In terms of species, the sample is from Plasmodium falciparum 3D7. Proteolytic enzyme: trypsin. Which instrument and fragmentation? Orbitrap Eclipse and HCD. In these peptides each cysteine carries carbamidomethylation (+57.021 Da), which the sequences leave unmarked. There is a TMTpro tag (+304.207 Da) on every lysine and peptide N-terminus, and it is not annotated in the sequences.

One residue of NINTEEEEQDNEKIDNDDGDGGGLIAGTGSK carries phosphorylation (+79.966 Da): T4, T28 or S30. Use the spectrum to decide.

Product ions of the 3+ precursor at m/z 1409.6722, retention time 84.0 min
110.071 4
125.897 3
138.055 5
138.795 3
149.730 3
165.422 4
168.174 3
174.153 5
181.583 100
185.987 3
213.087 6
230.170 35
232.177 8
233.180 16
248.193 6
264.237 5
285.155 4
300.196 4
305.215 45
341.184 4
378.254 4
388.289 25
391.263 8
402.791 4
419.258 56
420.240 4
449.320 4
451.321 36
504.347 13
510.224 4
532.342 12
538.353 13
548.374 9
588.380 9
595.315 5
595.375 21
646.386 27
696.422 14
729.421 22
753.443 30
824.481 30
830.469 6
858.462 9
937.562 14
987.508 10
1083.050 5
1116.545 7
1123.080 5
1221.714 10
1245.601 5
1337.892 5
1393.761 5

The peptide is NINT(+79.97)EEEEQDNEKIDNDDGDGGGLIAGTGSK; the site is T4. The ion evidence from y4 at 696.422, y5 at 753.443 and y6 at 824.481 matches a modified T4 and not a modification on T28. The modification must be on T4, not on S30, to fit y3 at 595.375, y5 at 753.443 and y6 at 824.481.

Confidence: confident
Peaks accounted for: 451.321 [y1] | 538.353 [y2] | 595.375 [y3] | 696.422 [y4] | 753.443 [y5] | 824.481 [y6] | 937.562 [y7] | 1221.714 [y11] | 1393.761 [y13] | 419.258 [b1] | 532.342 [b2] | 646.386 [b3] | 729.421 [b4-H3PO4] | 858.462 [b5-H3PO4] | 987.508 [b6-H3PO4] | 1116.545 [b7-H3PO4] | 391.263 [a1] | 504.347 [a2] | 285.155 [GGGL internal] | 305.215 [tag ion]